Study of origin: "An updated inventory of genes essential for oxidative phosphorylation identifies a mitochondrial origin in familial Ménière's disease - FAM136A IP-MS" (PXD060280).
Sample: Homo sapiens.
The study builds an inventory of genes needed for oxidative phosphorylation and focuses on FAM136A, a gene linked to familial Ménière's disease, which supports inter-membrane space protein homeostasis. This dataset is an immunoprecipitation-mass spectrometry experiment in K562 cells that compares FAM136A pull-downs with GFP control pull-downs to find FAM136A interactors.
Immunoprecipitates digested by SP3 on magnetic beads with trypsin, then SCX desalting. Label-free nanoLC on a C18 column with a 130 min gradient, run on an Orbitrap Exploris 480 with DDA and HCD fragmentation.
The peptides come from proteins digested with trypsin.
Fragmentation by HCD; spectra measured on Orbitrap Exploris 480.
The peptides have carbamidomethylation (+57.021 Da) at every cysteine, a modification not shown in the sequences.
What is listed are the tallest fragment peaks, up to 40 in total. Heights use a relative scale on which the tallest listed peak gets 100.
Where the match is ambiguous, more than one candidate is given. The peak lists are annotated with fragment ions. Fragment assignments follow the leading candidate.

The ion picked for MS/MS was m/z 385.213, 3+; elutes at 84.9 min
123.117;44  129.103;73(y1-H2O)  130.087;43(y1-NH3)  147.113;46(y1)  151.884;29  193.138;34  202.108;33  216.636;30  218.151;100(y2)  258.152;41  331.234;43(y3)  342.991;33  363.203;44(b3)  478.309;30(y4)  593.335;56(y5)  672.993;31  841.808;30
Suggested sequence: KFSPTDFLAK
Probability: 0.99
Also possible: nothing close
Modified residues: none | Formula: C55H84N12O15 | Calculated monoisotopic mass: 1152.6179 Da | Explained intensity: 59% | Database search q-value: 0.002 | Protein's organism: Homo sapiens | Neutral mass: 1152.617 Da | Cleavage: one end was not made by the enzyme